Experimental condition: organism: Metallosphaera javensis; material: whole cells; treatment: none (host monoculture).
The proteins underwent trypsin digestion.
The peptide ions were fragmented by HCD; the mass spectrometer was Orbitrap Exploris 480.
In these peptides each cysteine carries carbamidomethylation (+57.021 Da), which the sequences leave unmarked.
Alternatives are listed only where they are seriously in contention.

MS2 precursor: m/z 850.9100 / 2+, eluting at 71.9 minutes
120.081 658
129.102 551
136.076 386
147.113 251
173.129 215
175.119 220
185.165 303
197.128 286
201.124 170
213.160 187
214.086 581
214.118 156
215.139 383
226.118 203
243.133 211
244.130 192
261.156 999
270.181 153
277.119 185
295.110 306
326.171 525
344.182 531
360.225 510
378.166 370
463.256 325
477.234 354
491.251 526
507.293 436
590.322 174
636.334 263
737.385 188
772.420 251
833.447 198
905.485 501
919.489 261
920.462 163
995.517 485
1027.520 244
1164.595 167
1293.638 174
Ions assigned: 120.081 -> imm(F), 129.102 -> y1-H2O, 147.113 -> y1, 295.110 -> b2, 920.462 -> y8, 1164.595 -> y10, 1293.638 -> y11
Best candidate: FM(+15.99)IEMIDTLSEVEK
Certainty: good, 90%
Mods: oxidation on M2
Formula: C74H121N15O26S2
Monoisotopic mass: 1699.8049 Da
Intensity explained: 17%
Residues whose order the peaks leave open: F1-M2, M5-I6, D7-E13